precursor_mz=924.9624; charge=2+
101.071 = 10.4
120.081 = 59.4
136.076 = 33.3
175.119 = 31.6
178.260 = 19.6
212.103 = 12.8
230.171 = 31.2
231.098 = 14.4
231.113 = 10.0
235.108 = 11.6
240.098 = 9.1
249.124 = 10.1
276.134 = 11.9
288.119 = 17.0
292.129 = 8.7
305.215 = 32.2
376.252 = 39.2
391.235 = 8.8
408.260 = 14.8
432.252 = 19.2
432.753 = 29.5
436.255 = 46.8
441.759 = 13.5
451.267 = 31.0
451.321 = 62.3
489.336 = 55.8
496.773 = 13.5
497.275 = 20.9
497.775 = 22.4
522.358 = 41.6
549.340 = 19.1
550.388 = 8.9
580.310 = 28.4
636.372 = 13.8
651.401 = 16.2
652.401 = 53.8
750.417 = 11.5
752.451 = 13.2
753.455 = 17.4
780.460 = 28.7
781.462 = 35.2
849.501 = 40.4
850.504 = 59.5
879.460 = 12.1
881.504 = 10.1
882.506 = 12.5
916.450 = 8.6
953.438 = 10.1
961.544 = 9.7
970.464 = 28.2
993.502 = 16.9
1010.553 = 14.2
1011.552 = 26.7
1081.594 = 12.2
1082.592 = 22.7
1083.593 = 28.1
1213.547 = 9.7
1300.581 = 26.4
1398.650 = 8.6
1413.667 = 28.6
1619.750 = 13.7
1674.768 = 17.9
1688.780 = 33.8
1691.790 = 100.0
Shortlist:
#1 (tmtpro)-MLSNENFEEYLR, 99%
Theoretical neutral mass: 1847.9048 Da; Precursor error: +2.9 ppm; Share of listed intensity explained: 31%; Bond coverage: 9 of 11; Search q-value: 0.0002; Protein match: Retinol-binding protein 1 (Rbp1, Q00915); Position in protein: 11-22; Protein's organism: Mus musculus; Precursor neutral mass: 1847.910 Da; Residues the ladder does not order: F7-E8, Y10-L11
Assigned peaks:
120.081 F immonium
436.255 b1
136.076 Y immonium
305.215 whole tag
175.119 y1
451.267 y3
1413.667 y11
580.310 y4
970.464 y7
1300.581 y10
549.340 b2
993.502 b6
408.260 a1
636.372 b3
879.460 b5
750.417 b4
953.438 y7-NH3
1213.547 y9
916.450 precursor-NH3^2+
1398.650 b9

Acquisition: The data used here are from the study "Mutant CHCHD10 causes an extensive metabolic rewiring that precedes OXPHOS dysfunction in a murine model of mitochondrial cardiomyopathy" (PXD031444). The sample derives from Mus musculus. Experimental condition: material: heart. Enzymatic digestion was performed using trypsin. MS2 spectra: HCD, acquired on Orbitrap Fusion Lumos.